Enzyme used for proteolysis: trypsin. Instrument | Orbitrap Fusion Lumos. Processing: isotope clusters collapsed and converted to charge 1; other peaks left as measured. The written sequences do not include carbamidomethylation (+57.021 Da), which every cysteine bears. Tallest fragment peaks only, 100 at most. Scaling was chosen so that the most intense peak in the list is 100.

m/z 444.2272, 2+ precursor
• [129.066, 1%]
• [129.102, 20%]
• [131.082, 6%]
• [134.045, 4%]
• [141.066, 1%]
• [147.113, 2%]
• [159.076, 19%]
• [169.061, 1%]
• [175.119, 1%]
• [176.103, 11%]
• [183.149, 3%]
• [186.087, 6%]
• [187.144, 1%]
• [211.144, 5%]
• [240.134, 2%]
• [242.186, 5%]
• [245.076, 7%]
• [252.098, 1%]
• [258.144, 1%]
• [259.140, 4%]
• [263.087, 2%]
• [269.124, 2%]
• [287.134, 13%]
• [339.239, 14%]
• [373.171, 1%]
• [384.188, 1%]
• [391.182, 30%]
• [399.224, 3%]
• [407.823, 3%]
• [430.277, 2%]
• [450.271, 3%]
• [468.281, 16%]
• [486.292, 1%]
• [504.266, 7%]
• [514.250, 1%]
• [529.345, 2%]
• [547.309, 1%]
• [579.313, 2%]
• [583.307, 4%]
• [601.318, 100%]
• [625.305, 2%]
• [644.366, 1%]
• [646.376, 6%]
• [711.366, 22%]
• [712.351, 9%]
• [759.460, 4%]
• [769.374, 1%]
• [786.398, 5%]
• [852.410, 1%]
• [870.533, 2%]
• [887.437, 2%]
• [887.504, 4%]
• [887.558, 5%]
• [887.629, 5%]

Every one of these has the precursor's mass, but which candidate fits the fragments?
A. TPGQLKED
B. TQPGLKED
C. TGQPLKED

Option C: TGQPLKED.

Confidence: firm, 99%
Peak assignments: {"y5": 601.32, "y3": 391.18, "y6-H2O": 711.37, "b2": 159.08, "internal PLKE": 468.28, "internal PLK": 339.24, "b3": 287.13, "y6-NH3": 712.35, "y4": 504.27, "y2-H2O": 245.08, "internal GQ": 186.09, "a2": 131.08, "internal LK": 242.19, "internal PL": 211.14, "y7": 786.40, "y5-H2O": 583.31, "a3": 259.14, "y1": 134.05, "internal PL-CO": 183.15, "y2": 263.09, "b3-H2O": 269.12, "internal KE-H2O": 240.13, "b4": 384.19, "y7-NH3": 769.37, "y3-H2O": 373.17, "internal KE": 258.14, "b2-H2O": 141.07}